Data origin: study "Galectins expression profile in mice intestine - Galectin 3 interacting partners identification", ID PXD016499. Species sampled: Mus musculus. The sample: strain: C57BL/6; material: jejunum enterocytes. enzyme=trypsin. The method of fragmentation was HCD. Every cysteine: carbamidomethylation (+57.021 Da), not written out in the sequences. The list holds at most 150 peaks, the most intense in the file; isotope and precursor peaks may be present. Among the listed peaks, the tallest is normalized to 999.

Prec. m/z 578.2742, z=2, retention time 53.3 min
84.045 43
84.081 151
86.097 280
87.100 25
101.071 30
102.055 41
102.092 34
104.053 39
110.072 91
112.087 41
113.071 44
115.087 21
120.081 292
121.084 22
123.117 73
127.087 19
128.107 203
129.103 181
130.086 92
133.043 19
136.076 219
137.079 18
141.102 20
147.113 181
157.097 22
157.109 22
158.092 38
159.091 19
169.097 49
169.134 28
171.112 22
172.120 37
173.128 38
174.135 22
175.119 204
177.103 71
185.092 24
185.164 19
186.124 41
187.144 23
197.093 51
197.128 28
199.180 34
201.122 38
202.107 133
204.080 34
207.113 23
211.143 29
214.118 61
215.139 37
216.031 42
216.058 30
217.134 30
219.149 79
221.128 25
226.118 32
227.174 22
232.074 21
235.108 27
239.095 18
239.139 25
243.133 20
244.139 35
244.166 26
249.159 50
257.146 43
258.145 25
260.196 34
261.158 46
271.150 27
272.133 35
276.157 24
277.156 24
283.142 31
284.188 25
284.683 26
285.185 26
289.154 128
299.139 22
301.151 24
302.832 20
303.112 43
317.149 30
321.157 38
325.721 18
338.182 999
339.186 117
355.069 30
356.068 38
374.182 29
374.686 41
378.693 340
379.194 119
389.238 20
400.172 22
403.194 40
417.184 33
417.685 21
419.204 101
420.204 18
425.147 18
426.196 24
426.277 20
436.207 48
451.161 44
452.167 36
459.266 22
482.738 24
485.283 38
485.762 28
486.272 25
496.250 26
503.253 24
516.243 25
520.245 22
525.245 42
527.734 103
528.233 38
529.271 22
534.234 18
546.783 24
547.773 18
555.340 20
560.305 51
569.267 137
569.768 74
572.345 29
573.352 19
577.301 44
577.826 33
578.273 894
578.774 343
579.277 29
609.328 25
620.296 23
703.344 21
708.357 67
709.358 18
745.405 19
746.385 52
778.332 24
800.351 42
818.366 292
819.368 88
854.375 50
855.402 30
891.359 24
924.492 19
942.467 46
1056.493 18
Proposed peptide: [Acetyl]-LEDFRDYR
Chance of being right: 0.85
PTMs: acetylation on the N-terminus | Monoisotopic mass: 1154.5356 Da | Precursor mass error: -1.5 ppm | Bond coverage: 5 of 7 | Measured neutral mass: 1154.534 Da
Fragment annotation:
175.119: y1
338.182: y2
378.693: y5 2+
436.207: y6 2+
400.172: b3
703.344: b5
818.366: b6
157.109: y1-H2O
158.092: y1-NH3
321.157: y2-NH3
854.375: y6-NH3
800.351: b6-H2O
128.107: a1
257.146: a2
569.267: prec-H2O 2+
578.273: prec 2+
244.139: internal-RD-CO
272.133: internal-RD
419.204: internal-DFR
534.234: internal-DFRD
84.045: immonium E-H2O
86.097: immonium L/I
102.055: immonium E
112.087: immonium R-NH3
120.081: immonium F
136.076: immonium Y
87.100: immonium L/I iso1
121.084: immonium F iso1
137.079: immonium Y iso1
339.186: y2 iso1
379.194: y5 2+ iso1
420.204: internal-DFR iso1
569.768: prec-H2O 2+ iso1
578.774: prec 2+ iso1
579.277: prec 2+ iso2
819.368: b6 iso1